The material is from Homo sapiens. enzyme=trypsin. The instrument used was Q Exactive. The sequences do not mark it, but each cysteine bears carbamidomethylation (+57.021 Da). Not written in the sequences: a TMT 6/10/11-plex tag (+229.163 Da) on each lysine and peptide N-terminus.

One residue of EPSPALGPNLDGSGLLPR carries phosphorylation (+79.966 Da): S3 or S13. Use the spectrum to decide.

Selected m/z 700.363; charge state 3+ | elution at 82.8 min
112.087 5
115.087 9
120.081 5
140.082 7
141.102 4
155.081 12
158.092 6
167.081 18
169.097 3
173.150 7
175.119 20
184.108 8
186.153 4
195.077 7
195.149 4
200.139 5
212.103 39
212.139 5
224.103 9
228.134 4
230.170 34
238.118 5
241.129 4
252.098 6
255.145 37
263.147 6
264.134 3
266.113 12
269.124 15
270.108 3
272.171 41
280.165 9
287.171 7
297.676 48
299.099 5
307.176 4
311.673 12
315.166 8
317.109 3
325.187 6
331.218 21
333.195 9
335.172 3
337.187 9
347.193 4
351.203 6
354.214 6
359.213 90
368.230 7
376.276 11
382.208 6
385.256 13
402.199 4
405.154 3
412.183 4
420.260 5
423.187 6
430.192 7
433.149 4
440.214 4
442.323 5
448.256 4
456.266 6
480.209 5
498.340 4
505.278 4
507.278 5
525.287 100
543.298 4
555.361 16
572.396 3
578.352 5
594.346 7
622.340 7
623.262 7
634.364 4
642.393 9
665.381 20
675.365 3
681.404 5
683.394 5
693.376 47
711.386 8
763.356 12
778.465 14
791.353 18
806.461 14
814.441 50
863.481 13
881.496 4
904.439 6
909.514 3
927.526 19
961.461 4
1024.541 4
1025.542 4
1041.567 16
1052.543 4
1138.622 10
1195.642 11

S3 fits b(5) at 791.353, y(8) at 814.441 and y(9) at 927.526; the alternative, S13, fails to. Assigned site S3: EPS[+79.9663]PALGPNLDGSGLLPR.

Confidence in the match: 0.99
Fragment annotation:
ion	m/z
y(1)	175.119
y(2)	272.171
y(3)	385.256
y(4)	498.340
y(5)	555.361
y(6)	642.393
y(8)	814.441
y(9)	927.526
y(10)	1041.567
y(11)	1138.622
y(12)	1195.642
b(1)	359.213
b(2)	456.266
b(3)	623.262
b(5)	791.353
b(6)	904.439
b(7)	961.461
y(1)-NH3	158.092
y(2)-NH3	255.145
y(3)-NH3	368.230
y(7)-H2O	681.404
y(9)-H2O	909.514
y(10)-NH3	1024.541
b(3)-H3PO4	525.287
b(4)-H3PO4	622.340
b(5)-H3PO4	693.376
b(6)-H3PO4	806.461
b(7)-H3PO4	863.481
a(1)	331.218
a(5)	763.356
int(PA-CO)	141.102
int(GP)	155.081
int(PA)	169.097
int(PN-CO)	184.108
int(NL-CO)	200.139
int(PN)	212.103
int(NL)	228.134
int(GPN)	269.124
int(GSGL)	315.166
int(DGSG)	317.109
int(PNL)	325.187
int(LGPN)	382.208
int(PS[+79.9663]PA)	433.149
int(PNLD)	440.214
imm(R-NH3)	112.087
cleaved tag	230.170
y(10)-NH3 M+1	1025.542